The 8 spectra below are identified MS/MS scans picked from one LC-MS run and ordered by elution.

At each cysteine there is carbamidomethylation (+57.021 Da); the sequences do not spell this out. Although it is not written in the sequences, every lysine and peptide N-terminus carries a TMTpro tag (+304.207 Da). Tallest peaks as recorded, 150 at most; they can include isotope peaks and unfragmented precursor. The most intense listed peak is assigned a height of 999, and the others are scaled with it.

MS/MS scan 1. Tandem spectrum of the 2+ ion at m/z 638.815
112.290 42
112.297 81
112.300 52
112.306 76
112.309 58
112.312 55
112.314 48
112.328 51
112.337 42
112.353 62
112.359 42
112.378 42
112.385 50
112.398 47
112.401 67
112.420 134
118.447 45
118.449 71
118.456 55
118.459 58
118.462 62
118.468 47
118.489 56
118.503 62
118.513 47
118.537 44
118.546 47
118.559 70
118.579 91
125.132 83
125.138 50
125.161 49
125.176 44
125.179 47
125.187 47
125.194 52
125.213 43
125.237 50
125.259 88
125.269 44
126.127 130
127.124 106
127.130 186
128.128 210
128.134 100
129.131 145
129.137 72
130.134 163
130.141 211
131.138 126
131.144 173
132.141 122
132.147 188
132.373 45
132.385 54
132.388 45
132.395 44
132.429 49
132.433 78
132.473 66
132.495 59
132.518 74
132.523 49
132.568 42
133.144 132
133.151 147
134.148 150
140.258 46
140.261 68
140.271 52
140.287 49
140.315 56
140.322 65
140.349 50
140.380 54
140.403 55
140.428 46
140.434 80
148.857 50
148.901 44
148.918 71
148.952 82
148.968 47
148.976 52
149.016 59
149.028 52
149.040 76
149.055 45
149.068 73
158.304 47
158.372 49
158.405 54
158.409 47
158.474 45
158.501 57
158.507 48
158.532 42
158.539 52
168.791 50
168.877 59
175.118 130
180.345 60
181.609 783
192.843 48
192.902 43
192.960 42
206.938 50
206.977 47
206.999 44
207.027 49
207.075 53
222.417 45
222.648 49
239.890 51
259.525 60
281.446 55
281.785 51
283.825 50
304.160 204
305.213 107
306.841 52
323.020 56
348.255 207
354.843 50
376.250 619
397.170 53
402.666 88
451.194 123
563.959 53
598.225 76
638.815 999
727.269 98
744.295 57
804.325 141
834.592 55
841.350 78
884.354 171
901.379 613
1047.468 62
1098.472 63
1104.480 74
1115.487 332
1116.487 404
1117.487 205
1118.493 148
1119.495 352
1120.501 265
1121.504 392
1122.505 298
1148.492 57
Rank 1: APPGGCEER
Reliability: probable
Peak identities: 126.127 -> reporter, 127.124 -> reporter, 127.130 -> reporter, 128.128 -> reporter, 128.134 -> reporter, 129.131 -> reporter, 129.137 -> reporter, 130.134 -> reporter, 130.141 -> reporter, 131.138 -> reporter, 131.144 -> reporter, 132.141 -> reporter, 132.147 -> reporter, 133.144 -> reporter, 133.151 -> reporter, 134.148 -> reporter, 175.118 -> y1, 304.160 -> y2, 305.213 -> tag ion, 348.255 -> a1, 376.250 -> b1, 402.666 -> y7++, 451.194 -> y8++, 598.225 -> int PPGGCE, 638.815 -> precursor++, 804.325 -> y7, 884.354 -> y8-NH3, 901.379 -> y8

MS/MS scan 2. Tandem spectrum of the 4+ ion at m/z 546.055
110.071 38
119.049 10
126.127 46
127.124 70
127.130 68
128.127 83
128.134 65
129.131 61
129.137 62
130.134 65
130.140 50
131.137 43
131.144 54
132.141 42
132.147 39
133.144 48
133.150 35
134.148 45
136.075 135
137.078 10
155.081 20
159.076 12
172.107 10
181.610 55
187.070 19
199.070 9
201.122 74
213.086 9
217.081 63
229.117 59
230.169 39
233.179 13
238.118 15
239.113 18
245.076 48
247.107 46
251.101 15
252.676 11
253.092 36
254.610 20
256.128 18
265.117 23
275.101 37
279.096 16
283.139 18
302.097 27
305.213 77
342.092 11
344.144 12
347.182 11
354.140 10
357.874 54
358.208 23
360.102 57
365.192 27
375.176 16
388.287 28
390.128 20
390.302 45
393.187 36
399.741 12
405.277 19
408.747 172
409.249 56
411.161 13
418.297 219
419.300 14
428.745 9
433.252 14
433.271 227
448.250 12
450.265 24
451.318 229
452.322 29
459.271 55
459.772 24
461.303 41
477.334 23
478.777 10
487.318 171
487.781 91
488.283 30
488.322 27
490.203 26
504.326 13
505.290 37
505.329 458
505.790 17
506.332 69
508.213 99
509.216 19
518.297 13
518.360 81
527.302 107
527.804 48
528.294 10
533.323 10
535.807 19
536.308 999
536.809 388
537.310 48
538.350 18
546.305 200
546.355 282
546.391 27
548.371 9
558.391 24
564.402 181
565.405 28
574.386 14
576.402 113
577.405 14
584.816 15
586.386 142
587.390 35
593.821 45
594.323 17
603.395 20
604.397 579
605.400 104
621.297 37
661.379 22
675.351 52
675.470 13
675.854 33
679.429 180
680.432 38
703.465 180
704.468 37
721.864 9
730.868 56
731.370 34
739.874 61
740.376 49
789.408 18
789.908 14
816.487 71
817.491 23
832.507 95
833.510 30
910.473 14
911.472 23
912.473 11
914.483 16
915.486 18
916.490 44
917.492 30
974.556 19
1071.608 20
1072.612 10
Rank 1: LSVVEYDPGTHDLK
Reliability: confident
Peak identities: 110.071 -> imm(H), 126.127 -> reporter, 127.124 -> reporter, 127.130 -> reporter, 128.127 -> reporter, 128.134 -> reporter, 129.131 -> reporter, 129.137 -> reporter, 130.134 -> reporter, 130.140 -> reporter, 131.137 -> reporter, 131.144 -> reporter, 132.141 -> reporter, 132.147 -> reporter, 133.144 -> reporter, 133.150 -> reporter, 134.148 -> reporter, 136.075 -> imm(Y), 137.078 -> imm(Y) isotope, 155.081 -> int PG, 159.076 -> int GT, 201.122 -> int VE-CO, 213.086 -> int DP, 229.117 -> int VE, 238.118 -> int PGT-H2O, 239.113 -> int TH, 251.101 -> int YD-CO, 253.092 -> int HD, 256.128 -> int PGT, 279.096 -> int YD, 305.213 -> tag ion, 354.140 -> int THD, 357.874 -> y7+++, 358.208 -> y7+++ isotope, 390.302 -> a1, 393.187 -> int PGTH, 399.741 -> y4-H2O++, 408.747 -> y4++, 409.249 -> y4++ isotope, 411.161 -> int GTHD, 418.297 -> b1, 419.300 -> b1 isotope, 450.265 -> y5-H2O++, 451.318 -> y1, 452.322 -> y1 isotope, 459.271 -> y5++, 459.772 -> y5++ isotope, 477.334 -> a2, 478.777 -> y6-H2O++, 487.318 -> b2-H2O, 487.781 -> y6++, 488.283 -> y6++ isotope, 488.322 -> b2-H2O isotope, 505.329 -> b2, 506.332 -> b2 isotope, 508.213 -> int PGTHD, 509.216 -> int PGTHD isotope, 527.302 -> y7-H2O++, 527.804 -> y7-H2O++ isotope, 536.308 -> y7++, 536.809 -> y7++ isotope, 537.310 -> y7++ 2nd isotope, 546.391 -> y2-H2O, 564.402 -> y2, 565.405 -> y2 isotope, 576.402 -> a3, 577.405 -> a3 isotope, 584.816 -> y8-H2O++, 586.386 -> b3-H2O, 587.390 -> b3-H2O isotope, 593.821 -> y8++, 594.323 -> y8++ isotope, 604.397 -> b3, 605.400 -> b3 isotope, 621.297 -> int PGTHDL, 675.351 -> y9++, 675.470 -> a4, 675.854 -> y9++ isotope, 679.429 -> y3, 680.432 -> y3 isotope, 703.465 -> b4, 704.468 -> b4 isotope, 730.868 -> y10-H2O++, 731.370 -> y10-H2O++ isotope, 739.874 -> y10++, 740.376 -> y10++ isotope, 789.408 -> y11++, 789.908 -> y11++ isotope, 816.487 -> y4, 817.491 -> y4 isotope, 832.507 -> b5, 833.510 -> b5 isotope, 974.556 -> y6, 1071.608 -> y7, 1072.612 -> y7 isotope

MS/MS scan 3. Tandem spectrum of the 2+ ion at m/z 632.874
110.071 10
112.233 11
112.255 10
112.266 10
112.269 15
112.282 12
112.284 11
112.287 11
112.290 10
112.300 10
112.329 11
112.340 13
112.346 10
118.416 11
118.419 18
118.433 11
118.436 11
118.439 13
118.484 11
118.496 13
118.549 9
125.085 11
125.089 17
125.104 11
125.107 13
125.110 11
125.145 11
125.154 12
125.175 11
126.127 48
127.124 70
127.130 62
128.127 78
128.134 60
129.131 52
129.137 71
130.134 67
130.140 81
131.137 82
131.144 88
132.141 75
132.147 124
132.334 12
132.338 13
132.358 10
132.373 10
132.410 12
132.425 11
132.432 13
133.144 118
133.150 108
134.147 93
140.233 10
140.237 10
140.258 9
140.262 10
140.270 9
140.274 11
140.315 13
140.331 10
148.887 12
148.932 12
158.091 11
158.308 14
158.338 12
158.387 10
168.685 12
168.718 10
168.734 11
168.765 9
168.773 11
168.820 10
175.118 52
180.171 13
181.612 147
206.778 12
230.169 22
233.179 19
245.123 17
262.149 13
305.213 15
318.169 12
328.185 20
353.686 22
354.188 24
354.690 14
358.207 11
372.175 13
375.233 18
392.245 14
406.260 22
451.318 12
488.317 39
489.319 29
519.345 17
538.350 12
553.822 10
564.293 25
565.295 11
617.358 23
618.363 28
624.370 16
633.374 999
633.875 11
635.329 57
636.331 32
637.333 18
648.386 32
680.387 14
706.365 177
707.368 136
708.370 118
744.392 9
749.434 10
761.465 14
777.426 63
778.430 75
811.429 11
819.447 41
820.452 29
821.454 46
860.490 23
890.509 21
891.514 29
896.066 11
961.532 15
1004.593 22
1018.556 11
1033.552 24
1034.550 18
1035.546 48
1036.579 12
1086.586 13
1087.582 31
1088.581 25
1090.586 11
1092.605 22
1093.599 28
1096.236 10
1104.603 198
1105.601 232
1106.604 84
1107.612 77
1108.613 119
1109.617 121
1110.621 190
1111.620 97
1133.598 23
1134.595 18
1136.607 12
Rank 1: TLEEILSR
Reliability: probable
Peak identities: 126.127 -> reporter, 127.124 -> reporter, 127.130 -> reporter, 128.127 -> reporter, 128.134 -> reporter, 129.131 -> reporter, 129.137 -> reporter, 130.134 -> reporter, 130.140 -> reporter, 131.137 -> reporter, 131.144 -> reporter, 132.141 -> reporter, 132.147 -> reporter, 133.144 -> reporter, 133.150 -> reporter, 134.147 -> reporter, 158.091 -> y1-NH3, 175.118 -> y1, 245.123 -> y2-NH3, 262.149 -> y2, 305.213 -> tag ion, 358.207 -> y3-NH3, 375.233 -> y3, 406.260 -> b1, 488.317 -> y4, 519.345 -> b2, 617.358 -> y5, 648.386 -> b3, 749.434 -> a4, 777.426 -> b4, 890.509 -> b5

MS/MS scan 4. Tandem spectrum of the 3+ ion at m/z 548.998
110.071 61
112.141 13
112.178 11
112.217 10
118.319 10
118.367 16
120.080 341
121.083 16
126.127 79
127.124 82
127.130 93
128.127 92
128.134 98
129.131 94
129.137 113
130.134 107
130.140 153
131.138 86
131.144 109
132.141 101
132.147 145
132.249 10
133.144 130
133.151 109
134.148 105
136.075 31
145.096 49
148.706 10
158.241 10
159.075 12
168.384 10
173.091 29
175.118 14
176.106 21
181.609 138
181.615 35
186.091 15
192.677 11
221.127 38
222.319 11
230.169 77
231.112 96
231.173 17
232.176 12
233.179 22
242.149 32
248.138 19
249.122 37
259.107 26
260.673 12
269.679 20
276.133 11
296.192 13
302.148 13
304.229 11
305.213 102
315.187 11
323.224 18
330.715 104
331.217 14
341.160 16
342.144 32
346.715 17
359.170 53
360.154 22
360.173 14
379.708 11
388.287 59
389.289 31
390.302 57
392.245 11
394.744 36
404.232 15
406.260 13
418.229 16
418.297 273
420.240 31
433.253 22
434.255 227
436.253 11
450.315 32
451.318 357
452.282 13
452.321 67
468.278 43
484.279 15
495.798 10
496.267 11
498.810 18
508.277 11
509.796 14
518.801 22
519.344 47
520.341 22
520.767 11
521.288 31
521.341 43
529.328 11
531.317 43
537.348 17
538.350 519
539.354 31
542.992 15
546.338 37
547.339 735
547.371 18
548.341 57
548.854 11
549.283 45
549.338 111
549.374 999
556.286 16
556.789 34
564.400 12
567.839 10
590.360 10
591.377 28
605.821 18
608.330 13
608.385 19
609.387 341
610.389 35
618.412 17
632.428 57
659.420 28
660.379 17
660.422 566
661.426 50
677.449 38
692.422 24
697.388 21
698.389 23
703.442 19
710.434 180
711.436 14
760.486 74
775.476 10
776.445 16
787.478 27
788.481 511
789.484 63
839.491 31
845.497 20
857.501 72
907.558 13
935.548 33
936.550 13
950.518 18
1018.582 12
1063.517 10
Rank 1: ELLQFTASK
Reliability: confident
Peak identities: 120.080 -> imm(F), 121.083 -> imm(F) isotope, 126.127 -> reporter, 127.124 -> reporter, 127.130 -> reporter, 128.127 -> reporter, 128.134 -> reporter, 129.131 -> reporter, 129.137 -> reporter, 130.134 -> reporter, 130.140 -> reporter, 131.138 -> reporter, 131.144 -> reporter, 132.141 -> reporter, 132.147 -> reporter, 133.144 -> reporter, 133.151 -> reporter, 134.148 -> reporter, 145.096 -> int TA-CO, 159.075 -> int AS, 173.091 -> int TA, 221.127 -> int FT-CO, 231.112 -> int FT-H2O, 242.149 -> int LQ, 248.138 -> int QF-CO, 249.122 -> int FT, 260.673 -> y2-H2O++, 269.679 -> y2++, 276.133 -> int QF, 296.192 -> y3-H2O++, 305.213 -> tag ion, 346.715 -> y4-H2O++, 406.260 -> a1, 434.255 -> b1, 451.318 -> y1, 452.321 -> y1 isotope, 484.279 -> y6-H2O++, 519.344 -> a2, 520.341 -> y2-H2O, 529.328 -> b2-H2O, 538.350 -> y2, 539.354 -> y2 isotope, 542.992 -> precursor-H2O+++, 547.339 -> b2, 548.341 -> b2 isotope, 591.377 -> y3-H2O, 609.387 -> y3, 610.389 -> y3 isotope, 632.428 -> a3, 660.422 -> b3, 661.426 -> b3 isotope, 692.422 -> y4-H2O, 710.434 -> y4, 711.436 -> y4 isotope, 760.486 -> a4, 788.481 -> b4, 789.484 -> b4 isotope, 839.491 -> y5-H2O, 857.501 -> y5, 907.558 -> a5, 935.548 -> b5, 936.550 -> b5 isotope, 1018.582 -> b6-H2O

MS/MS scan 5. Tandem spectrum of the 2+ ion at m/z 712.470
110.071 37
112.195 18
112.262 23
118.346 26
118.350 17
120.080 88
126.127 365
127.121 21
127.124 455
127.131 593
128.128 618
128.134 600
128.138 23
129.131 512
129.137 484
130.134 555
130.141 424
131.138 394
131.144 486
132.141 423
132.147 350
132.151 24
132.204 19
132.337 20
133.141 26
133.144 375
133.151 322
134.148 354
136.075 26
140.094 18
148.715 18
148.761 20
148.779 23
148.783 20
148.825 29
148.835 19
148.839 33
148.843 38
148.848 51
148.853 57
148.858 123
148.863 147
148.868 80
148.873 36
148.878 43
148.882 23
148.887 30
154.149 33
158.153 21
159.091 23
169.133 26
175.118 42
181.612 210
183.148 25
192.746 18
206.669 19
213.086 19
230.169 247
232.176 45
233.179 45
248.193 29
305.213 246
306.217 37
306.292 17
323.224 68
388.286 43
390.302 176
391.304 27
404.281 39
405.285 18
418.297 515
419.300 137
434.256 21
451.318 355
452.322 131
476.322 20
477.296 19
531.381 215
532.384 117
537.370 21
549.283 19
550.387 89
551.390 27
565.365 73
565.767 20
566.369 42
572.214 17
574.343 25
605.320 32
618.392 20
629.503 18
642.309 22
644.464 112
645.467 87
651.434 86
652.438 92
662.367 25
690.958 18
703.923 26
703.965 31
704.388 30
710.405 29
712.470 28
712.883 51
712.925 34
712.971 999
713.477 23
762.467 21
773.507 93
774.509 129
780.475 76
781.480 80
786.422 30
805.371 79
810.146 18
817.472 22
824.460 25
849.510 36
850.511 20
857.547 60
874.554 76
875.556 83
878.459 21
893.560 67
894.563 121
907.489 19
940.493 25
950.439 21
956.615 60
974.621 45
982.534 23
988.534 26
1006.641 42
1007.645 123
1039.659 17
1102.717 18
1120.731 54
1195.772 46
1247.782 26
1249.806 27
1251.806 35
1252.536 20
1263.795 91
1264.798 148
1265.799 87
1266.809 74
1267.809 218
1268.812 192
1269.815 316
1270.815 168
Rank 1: LILETVK
Reliability: confident
Peak identities: 126.127 -> reporter, 127.121 -> reporter, 127.124 -> reporter, 127.131 -> reporter, 128.128 -> reporter, 128.134 -> reporter, 128.138 -> reporter, 129.131 -> reporter, 129.137 -> reporter, 130.134 -> reporter, 130.141 -> reporter, 131.138 -> reporter, 131.144 -> reporter, 132.141 -> reporter, 132.147 -> reporter, 132.151 -> reporter, 133.141 -> reporter, 133.144 -> reporter, 133.151 -> reporter, 134.148 -> reporter, 305.213 -> tag ion, 306.217 -> tag ion isotope, 390.302 -> a1, 391.304 -> a1 isotope, 418.297 -> b1, 419.300 -> b1 isotope, 451.318 -> y1, 452.322 -> y1 isotope, 531.381 -> b2, 532.384 -> b2 isotope, 550.387 -> y2, 551.390 -> y2 isotope, 644.464 -> b3, 645.467 -> b3 isotope, 651.434 -> y3, 712.470 -> precursor++, 762.467 -> y4-H2O, 773.507 -> b4, 780.475 -> y4, 874.554 -> b5, 875.556 -> y5-H2O, 893.560 -> y5, 1006.641 -> y6

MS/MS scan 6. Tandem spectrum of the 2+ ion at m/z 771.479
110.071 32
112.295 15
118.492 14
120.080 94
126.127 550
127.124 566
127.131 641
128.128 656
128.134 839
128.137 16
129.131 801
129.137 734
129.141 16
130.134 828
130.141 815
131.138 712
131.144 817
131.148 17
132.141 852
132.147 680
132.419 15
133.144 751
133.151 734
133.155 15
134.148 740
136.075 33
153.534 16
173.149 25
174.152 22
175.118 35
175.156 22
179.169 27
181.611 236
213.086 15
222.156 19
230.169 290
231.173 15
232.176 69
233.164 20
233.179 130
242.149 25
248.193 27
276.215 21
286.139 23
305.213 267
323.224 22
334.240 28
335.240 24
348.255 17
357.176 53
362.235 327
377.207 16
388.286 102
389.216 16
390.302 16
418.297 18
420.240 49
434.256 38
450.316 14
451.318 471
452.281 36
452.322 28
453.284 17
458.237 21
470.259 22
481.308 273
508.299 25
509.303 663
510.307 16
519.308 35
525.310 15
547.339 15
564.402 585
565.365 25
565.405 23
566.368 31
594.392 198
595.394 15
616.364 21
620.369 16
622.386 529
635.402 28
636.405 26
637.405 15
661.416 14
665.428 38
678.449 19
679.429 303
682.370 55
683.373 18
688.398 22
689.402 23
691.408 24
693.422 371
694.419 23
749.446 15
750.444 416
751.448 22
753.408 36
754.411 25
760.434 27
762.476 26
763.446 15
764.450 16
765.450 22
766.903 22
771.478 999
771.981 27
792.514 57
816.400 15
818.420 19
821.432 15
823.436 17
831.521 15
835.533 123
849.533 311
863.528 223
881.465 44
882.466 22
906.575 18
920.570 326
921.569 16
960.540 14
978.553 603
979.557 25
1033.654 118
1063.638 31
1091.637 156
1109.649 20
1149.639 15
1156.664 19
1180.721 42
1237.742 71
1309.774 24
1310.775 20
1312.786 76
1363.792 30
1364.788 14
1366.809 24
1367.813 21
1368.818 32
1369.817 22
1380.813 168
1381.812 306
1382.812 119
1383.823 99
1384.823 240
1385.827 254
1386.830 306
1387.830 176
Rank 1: GFIAGIDLK
Reliability: confident
Peak identities: 120.080 -> imm(F), 126.127 -> reporter, 127.124 -> reporter, 127.131 -> reporter, 128.128 -> reporter, 128.134 -> reporter, 128.137 -> reporter, 129.131 -> reporter, 129.137 -> reporter, 129.141 -> reporter, 130.134 -> reporter, 130.141 -> reporter, 131.138 -> reporter, 131.144 -> reporter, 131.148 -> reporter, 132.141 -> reporter, 132.147 -> reporter, 133.144 -> reporter, 133.151 -> reporter, 133.155 -> reporter, 134.148 -> reporter, 242.149 -> int IAG, 286.139 -> int GID, 305.213 -> tag ion, 334.240 -> a1, 357.176 -> int AGID, 362.235 -> b1, 389.216 -> int FIAG, 451.318 -> y1, 452.322 -> y1 isotope, 481.308 -> a2, 509.303 -> b2, 510.307 -> b2 isotope, 564.402 -> y2, 565.405 -> y2 isotope, 594.392 -> a3, 595.394 -> a3 isotope, 622.386 -> b3, 661.416 -> y3-H2O, 665.428 -> a4, 679.429 -> y3, 693.422 -> b4, 694.419 -> b4 isotope, 750.444 -> b5, 751.448 -> b5 isotope, 762.476 -> precursor-H2O++, 771.478 -> precursor++, 771.981 -> precursor++ isotope, 792.514 -> y4, 831.521 -> y5-H2O, 835.533 -> a6, 849.533 -> y5, 863.528 -> b6, 920.570 -> y6, 921.569 -> y6 isotope, 960.540 -> b7-H2O, 978.553 -> b7, 979.557 -> b7 isotope, 1033.654 -> y7, 1063.638 -> a8, 1091.637 -> b8, 1180.721 -> y8

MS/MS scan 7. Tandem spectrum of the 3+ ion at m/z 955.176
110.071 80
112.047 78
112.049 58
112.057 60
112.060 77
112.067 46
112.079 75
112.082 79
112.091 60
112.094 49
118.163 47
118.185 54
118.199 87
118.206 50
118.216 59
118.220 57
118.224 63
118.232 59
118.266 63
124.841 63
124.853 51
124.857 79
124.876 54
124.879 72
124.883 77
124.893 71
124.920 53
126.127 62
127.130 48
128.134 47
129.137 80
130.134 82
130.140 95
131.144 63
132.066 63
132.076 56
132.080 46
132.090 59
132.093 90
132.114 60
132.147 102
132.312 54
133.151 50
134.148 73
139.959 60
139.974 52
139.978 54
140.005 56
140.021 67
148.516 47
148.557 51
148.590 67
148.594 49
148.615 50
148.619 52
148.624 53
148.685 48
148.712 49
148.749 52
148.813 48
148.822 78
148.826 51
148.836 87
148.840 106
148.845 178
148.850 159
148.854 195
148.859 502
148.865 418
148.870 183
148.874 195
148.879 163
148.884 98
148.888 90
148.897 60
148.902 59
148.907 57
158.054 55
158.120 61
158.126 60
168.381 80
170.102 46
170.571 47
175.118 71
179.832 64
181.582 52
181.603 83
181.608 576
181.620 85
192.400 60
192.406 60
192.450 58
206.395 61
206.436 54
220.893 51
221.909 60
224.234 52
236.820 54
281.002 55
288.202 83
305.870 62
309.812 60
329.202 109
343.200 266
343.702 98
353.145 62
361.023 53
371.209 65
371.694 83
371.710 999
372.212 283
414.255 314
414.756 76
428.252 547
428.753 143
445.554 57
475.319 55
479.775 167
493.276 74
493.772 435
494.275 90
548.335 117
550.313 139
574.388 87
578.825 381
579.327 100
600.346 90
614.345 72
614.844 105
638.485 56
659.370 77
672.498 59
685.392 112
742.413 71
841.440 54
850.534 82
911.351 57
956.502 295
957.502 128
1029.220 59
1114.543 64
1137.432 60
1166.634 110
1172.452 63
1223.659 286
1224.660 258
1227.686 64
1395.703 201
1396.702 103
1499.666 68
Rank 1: AATHGLMLGALQGDGPLPAELEELR
Reliability: confident
Peak identities: 110.071 -> imm(H), 126.127 -> reporter, 127.130 -> reporter, 128.134 -> reporter, 129.137 -> reporter, 130.134 -> reporter, 130.140 -> reporter, 131.144 -> reporter, 132.147 -> reporter, 133.151 -> reporter, 134.148 -> reporter, 175.118 -> y1, 288.202 -> y2, 343.200 -> b4++, 343.702 -> b4++ isotope, 371.710 -> b5++, 372.212 -> b5++ isotope, 428.252 -> b6++, 428.753 -> b6++ isotope, 493.772 -> b7++, 494.275 -> b7++ isotope, 548.335 -> b3, 550.313 -> b8++, 578.825 -> b9++, 579.327 -> b9++ isotope, 614.345 -> b10++, 614.844 -> b10++ isotope, 659.370 -> y5, 685.392 -> b4, 742.413 -> b5, 841.440 -> y7-H2O, 1166.634 -> y10, 1223.659 -> y11, 1224.660 -> y11 isotope, 1227.686 -> b10, 1395.703 -> y13, 1396.702 -> y13 isotope

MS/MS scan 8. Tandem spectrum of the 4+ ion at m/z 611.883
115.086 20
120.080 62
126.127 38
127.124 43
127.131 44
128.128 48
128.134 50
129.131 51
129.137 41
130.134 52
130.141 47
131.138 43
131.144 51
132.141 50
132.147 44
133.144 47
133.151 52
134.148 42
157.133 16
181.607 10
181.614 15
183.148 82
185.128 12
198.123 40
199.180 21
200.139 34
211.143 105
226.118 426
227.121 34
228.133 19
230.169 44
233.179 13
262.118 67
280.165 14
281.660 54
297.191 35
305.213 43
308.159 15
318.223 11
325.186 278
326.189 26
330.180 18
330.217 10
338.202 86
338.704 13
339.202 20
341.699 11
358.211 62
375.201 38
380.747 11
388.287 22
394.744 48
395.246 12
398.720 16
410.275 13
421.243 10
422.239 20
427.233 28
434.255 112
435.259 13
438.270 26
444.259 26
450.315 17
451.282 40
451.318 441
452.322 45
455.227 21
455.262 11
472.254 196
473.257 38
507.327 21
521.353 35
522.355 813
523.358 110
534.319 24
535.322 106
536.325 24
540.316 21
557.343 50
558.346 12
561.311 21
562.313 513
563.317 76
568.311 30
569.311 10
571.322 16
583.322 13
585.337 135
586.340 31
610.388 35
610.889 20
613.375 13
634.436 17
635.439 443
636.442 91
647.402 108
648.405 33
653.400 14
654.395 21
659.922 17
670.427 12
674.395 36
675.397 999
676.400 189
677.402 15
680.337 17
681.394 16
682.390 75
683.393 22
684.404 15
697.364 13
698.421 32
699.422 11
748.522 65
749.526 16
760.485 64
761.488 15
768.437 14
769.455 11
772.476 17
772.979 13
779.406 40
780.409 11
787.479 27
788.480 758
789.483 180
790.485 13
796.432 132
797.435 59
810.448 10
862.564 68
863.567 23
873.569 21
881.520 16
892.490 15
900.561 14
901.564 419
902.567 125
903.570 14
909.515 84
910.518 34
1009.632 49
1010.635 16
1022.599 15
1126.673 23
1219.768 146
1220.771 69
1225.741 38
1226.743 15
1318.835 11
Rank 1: EQLIIPQVPLFNILAK
Reliability: confident
Peak identities: 120.080 -> imm(F), 126.127 -> reporter, 127.124 -> reporter, 127.131 -> reporter, 128.128 -> reporter, 128.134 -> reporter, 129.131 -> reporter, 129.137 -> reporter, 130.134 -> reporter, 130.141 -> reporter, 131.138 -> reporter, 131.144 -> reporter, 132.141 -> reporter, 132.147 -> reporter, 133.144 -> reporter, 133.151 -> reporter, 134.148 -> reporter, 157.133 -> int LA-CO, 183.148 -> int IP-CO, 185.128 -> int LA, 198.123 -> int PQ-CO, 200.139 -> int QV-CO, 211.143 -> int IP, 226.118 -> int PQ, 227.121 -> int PQ isotope, 228.133 -> int QV, 262.118 -> int FN, 305.213 -> tag ion, 318.223 -> y3++, 325.186 -> int PQV, 326.189 -> int PQV isotope, 339.202 -> int IPQ, 358.211 -> int PLF, 375.201 -> int LFN, 422.239 -> int PQVP, 434.255 -> b1, 435.259 -> b1 isotope, 438.270 -> int IPQV, 451.318 -> y1, 452.322 -> y1 isotope, 472.254 -> int PLFN, 473.257 -> int PLFN isotope, 522.355 -> y2, 523.358 -> y2 isotope, 534.319 -> a2, 535.322 -> int PQVPL, 536.325 -> int PQVPL isotope, 562.313 -> b2, 563.317 -> b2 isotope, 585.337 -> int PLFNI, 586.340 -> int PLFNI isotope, 635.439 -> y3, 636.442 -> y3 isotope, 647.402 -> a3, 648.405 -> a3 isotope, 659.922 -> y9++, 675.397 -> b3, 676.400 -> b3 isotope, 677.402 -> b3 2nd isotope, 682.390 -> int PQVPLF, 683.393 -> int PQVPLF isotope, 698.421 -> int PLFNIL, 699.422 -> int PLFNIL isotope, 748.522 -> y4, 749.526 -> y4 isotope, 760.485 -> a4, 761.488 -> a4 isotope, 772.476 -> y11++, 772.979 -> y11++ isotope, 788.480 -> b4, 789.483 -> b4 isotope, 790.485 -> b4 2nd isotope, 862.564 -> y5, 863.567 -> y5 isotope, 873.569 -> a5, 901.564 -> b5, 902.567 -> b5 isotope, 903.570 -> b5 2nd isotope, 1009.632 -> y6, 1010.635 -> y6 isotope, 1126.673 -> b7, 1219.768 -> y8, 1220.771 -> y8 isotope, 1225.741 -> b8, 1226.743 -> b8 isotope, 1318.835 -> y9

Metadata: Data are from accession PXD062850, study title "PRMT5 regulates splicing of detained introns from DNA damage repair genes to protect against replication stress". This sample is of Homo sapiens origin. Conditions of this sample: material: Merkel cell carcinoma cells. Cleavage enzyme: trypsin. Run on Orbitrap Eclipse, fragmented with HCD.